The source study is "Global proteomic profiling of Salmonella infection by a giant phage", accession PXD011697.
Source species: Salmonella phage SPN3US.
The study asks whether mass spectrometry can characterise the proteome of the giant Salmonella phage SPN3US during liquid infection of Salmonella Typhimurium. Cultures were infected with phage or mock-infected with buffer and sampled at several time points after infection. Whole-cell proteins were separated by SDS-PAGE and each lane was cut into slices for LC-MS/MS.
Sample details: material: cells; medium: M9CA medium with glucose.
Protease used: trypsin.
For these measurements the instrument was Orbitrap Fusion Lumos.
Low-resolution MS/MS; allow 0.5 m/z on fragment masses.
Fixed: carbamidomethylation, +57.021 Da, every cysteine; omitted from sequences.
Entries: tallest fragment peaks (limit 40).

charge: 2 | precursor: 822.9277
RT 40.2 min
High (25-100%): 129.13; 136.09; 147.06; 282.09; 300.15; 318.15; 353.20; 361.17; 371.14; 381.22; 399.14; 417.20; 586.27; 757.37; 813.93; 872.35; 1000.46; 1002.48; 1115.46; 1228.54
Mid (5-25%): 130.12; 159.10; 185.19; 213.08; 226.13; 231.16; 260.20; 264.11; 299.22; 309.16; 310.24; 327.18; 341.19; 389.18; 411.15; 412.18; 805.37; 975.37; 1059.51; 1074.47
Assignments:
147.06 → y1+ +K
260.20 → y2+ +L
361.17 → y3+ +T
586.27 → y5+ +PQ
757.37 → y7+ +GN
872.35 → y8+ +D
1000.46 → y9+ +K
1115.46 → y10+ +D
1228.54 → y11+ +I
231.16 → b2+ +ET
318.15 → b3+ +S
417.20 → b4+ +V
1059.51 → b10+
129.13 → y1-H2O+
213.08 → b2-H2O+
300.15 → b3-H2O+
399.14 → b4-H2O+
389.18 → a4+
813.93 → parent-H2O++
Possible peptides:
1. ETSVIDKDGNPQTLK (very high, 99%)
Mass error: +2.6 ppm
Intensity explained: 63%
Observed mass: 1643.841 Da
Residues the ladder does not order: E1-T2, G9-N10, P11-Q12